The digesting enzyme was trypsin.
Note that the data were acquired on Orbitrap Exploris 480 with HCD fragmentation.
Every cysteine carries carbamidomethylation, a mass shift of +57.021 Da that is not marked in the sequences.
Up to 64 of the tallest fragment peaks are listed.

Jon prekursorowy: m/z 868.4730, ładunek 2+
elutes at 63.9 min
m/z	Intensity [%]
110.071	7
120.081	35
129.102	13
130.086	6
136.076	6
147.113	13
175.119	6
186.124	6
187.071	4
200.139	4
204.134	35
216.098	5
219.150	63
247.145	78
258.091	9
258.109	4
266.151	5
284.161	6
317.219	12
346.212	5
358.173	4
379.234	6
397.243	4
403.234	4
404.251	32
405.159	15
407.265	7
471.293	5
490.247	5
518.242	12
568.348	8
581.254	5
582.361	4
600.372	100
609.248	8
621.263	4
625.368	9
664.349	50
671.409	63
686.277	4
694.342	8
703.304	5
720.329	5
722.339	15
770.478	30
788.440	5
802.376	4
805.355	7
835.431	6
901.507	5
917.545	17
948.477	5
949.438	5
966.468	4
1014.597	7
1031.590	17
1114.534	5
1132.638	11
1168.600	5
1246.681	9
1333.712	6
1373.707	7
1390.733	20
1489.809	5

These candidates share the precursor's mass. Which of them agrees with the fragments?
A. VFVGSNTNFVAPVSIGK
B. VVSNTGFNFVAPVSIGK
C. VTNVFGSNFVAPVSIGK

Choose A, VFVGSNTNFVAPVSIGK.

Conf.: almost certain
Marked peaks:
y1+	147.113
y2+	204.134
y3+	317.219
y4+	404.251
y6+	600.372
y7+	671.409
y8+	770.478
y9+	917.545
y10+	1031.590
y11+	1132.638
y12+	1246.681
y13+	1333.712
y14+	1390.733
y15+	1489.809
b2+	247.145
b3+	346.212
b4+	403.234
b9+	966.468
y1-H2O+	129.102
y1-NH3+	130.086
y2-H2O+	186.124
y6-H2O+	582.361
y14-NH3+	1373.707
b8-NH3+	802.376
b9-NH3+	949.438
a2+	219.150
internal NT	216.098
internal PVS-H2O	266.151
internal PVS	284.161
internal VGSN	358.173
internal PVSI	397.243
immonium F	120.081